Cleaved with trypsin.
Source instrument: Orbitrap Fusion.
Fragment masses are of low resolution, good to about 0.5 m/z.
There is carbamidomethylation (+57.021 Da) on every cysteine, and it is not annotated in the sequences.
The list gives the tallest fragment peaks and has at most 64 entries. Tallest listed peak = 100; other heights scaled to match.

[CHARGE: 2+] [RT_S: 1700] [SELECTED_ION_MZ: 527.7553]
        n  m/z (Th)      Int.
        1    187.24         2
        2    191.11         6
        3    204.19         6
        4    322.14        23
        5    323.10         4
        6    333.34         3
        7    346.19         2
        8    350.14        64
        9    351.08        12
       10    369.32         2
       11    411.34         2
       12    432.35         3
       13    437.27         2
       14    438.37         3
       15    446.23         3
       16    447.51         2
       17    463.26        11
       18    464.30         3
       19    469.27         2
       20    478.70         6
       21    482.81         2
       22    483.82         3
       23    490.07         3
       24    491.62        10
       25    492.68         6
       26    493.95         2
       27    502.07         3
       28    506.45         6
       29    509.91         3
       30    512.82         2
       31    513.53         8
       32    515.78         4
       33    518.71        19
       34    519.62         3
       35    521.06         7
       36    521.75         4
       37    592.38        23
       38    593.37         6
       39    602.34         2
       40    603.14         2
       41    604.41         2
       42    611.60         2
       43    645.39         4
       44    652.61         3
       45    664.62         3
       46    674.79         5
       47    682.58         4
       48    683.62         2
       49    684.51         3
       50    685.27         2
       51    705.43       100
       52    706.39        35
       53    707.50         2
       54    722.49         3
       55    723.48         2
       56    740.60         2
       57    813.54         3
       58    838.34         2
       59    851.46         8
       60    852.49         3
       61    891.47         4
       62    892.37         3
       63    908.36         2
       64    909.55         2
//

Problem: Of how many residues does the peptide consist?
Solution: 8 residues long.

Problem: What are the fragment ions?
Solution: y2-NH3 187.24, y2 204.19, a2 322.14, y3 333.34, b2 350.14, b2 13C 351.08, y4 432.35, b3 463.26, b3 13C 464.30, precursor-H2O^2 518.71, y5 592.38, y5 13C 593.37, y6 705.43, y6 13C 706.39, b5 722.49, b6 851.46, b6 13C 852.49, y7 891.47, y7 13C 892.37, b7 908.36

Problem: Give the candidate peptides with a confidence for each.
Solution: YWICVEGK
Assignment confidence: almost certain

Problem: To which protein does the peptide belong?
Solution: UPF0291 protein PTZ04_11980 (PTZ04_11980, A0ABT5UPU0), residues 289 to 296; the same sequence is also encoded elsewhere (other genes: 2).